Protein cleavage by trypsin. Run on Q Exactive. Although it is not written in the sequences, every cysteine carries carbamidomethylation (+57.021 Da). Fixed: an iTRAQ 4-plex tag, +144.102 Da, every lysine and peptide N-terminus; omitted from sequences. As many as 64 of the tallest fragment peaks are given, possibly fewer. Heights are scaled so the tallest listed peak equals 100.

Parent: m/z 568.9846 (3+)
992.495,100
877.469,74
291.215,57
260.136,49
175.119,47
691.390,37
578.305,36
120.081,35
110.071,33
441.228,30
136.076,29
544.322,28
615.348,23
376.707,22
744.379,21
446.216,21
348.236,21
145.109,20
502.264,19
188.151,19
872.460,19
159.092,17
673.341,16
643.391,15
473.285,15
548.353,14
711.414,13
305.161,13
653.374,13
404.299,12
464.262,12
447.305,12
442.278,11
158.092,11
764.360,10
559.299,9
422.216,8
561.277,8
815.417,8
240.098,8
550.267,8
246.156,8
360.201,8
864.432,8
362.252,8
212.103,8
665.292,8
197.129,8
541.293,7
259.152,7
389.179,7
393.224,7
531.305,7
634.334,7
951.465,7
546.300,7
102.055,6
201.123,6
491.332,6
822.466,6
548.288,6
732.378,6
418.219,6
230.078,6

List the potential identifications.
EDLIHEIYTVGK 98%

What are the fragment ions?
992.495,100 [?]
877.469,74 [?]
291.215,57 [y1]
260.136,49 [?]
175.119,47 [?]
691.390,37 [?]
578.305,36 [?]
120.081,35 [?]
110.071,33 [immonium H]
441.228,30 [b6++]
136.076,29 [immonium Y]
544.322,28 [?]
615.348,23 [b4]
376.707,22 [b5++]
744.379,21 [?]
446.216,21 [?]
348.236,21 [y2]
145.109,20 [whole tag]
502.264,19 [b3]
188.151,19 [?]
872.460,19 [?]
159.092,17 [?]
673.341,16 [?]
643.391,15 [?]
473.285,15 [?]
548.353,14 [y4]
711.414,13 [y5]
305.161,13 [?]
653.374,13 [?]
404.299,12 [?]
464.262,12 [?]
447.305,12 [y3]
442.278,11 [?]
158.092,11 [?]
764.360,10 [?]
559.299,9 [?]
422.216,8 [?]
561.277,8 [?]
815.417,8 [?]
240.098,8 [?]
550.267,8 [?]
246.156,8 [a1]
360.201,8 [?]
864.432,8 [?]
362.252,8 [?]
212.103,8 [?]
665.292,8 [?]
197.129,8 [?]
541.293,7 [?]
259.152,7 [?]
389.179,7 [b2]
393.224,7 [?]
531.305,7 [?]
634.334,7 [?]
951.465,7 [?]
546.300,7 [?]
102.055,6 [immonium E]
201.123,6 [?]
491.332,6 [?]
822.466,6 [?]
548.288,6 [?]
732.378,6 [?]
418.219,6 [?]
230.078,6 [?]